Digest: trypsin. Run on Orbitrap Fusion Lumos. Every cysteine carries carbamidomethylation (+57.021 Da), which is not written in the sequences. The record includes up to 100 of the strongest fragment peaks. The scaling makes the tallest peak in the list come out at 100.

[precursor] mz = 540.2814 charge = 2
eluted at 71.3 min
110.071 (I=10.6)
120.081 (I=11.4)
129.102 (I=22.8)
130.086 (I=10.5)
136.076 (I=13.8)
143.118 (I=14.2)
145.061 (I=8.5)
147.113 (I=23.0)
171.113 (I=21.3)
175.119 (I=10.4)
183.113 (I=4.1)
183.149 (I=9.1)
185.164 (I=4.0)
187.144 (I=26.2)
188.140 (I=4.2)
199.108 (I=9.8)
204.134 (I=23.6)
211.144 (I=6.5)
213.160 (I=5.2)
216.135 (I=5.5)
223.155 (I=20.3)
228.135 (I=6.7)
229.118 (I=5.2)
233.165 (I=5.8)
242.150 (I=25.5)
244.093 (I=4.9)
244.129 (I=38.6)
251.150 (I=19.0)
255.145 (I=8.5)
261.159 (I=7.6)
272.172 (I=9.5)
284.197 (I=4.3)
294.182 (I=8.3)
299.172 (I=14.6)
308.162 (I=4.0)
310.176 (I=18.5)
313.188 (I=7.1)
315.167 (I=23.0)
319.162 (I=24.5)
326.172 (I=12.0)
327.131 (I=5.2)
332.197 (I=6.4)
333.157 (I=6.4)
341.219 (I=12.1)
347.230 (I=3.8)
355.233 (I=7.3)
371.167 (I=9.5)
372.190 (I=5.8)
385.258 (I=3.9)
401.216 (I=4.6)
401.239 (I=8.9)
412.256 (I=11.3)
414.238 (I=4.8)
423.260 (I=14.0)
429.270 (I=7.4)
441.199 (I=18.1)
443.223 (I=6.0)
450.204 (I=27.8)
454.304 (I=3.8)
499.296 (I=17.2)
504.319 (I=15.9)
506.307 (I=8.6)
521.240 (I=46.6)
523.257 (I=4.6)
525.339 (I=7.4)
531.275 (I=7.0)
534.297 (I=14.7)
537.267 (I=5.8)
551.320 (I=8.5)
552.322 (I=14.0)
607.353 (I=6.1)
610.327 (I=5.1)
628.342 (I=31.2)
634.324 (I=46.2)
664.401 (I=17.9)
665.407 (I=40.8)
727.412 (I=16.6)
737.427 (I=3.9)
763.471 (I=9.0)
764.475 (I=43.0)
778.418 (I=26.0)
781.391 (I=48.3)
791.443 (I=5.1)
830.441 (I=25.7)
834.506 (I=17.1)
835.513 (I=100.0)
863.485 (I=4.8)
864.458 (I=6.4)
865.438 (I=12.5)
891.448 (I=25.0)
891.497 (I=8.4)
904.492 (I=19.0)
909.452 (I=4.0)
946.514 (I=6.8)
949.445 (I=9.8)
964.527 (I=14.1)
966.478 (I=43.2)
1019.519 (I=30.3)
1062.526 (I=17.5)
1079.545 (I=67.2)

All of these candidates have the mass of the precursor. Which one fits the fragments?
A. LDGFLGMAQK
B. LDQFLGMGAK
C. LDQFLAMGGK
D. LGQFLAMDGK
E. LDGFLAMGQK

Answer D: LGQFLAMDGK. The matched b and y ions number 3 for A, 3 for B, 5 for C, 11 for D and 4 for E.

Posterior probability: 0.99
Peak labels:
* 781.391 = y7
* 521.240 = y5
* 634.324 = y6
* 966.478 = y9
* 450.204 = y4
* 891.448 = y8-H2O
* 319.162 = y3
* 204.134 = y2
* 147.113 = y1
* 129.102 = y1-H2O
* 171.113 = b2
* 299.172 = b3
* 143.118 = a2
* 120.081 = imm. F
* 130.086 = y1-NH3
* 949.445 = y9-NH3
* 531.275 = precursor-H2O^2
* 332.197 = internal FLA
* 333.157 = internal GQF
* 909.452 = y8